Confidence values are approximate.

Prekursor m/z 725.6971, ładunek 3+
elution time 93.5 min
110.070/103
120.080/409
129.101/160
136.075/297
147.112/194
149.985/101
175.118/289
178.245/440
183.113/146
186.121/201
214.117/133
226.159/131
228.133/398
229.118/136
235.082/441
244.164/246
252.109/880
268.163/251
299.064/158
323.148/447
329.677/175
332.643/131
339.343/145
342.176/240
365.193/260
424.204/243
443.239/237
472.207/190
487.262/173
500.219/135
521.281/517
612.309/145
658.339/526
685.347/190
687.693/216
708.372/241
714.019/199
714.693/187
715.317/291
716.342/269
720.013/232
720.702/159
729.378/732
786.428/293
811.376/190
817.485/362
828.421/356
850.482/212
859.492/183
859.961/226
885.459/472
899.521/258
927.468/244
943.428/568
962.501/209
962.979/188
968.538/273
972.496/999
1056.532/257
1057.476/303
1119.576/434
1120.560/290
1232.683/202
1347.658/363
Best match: NHATYQLDLFSGVAHGFAAR
Confidence in the match: 99%
Precursor neutral mass: 2174.069 Da | Termini: one end was not made by the enzyme | Order not shown by the fragments: N1-H2, T4-Q6, L7-D8, G16-A19
Explained peaks: [(110.070, "H immonium"), (120.080, "F immonium"), (136.075, "Y immonium"), (175.118, "y1"), (228.133, "int(GVA)"), (229.118, "int(LD)"), (235.082, "b2-NH3"), (252.109, "b2"), (323.148, "b3"), (329.677, "y6++"), (365.193, "y7++"), (443.239, "y9++"), (521.281, "y5"), (658.339, "y6"), (715.317, "b6"), (720.013, "p-NH3+++"), (729.378, "y7"), (811.376, "b7-NH3"), (885.459, "y9"), (943.428, "b8"), (962.501, "y18++"), (972.496, "y10"), (1119.576, "y11"), (1347.658, "b12")]

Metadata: Experimental condition: organism: Saccharomyces cerevisiae. Digestion was done with trypsin. Fragmentation = HCD.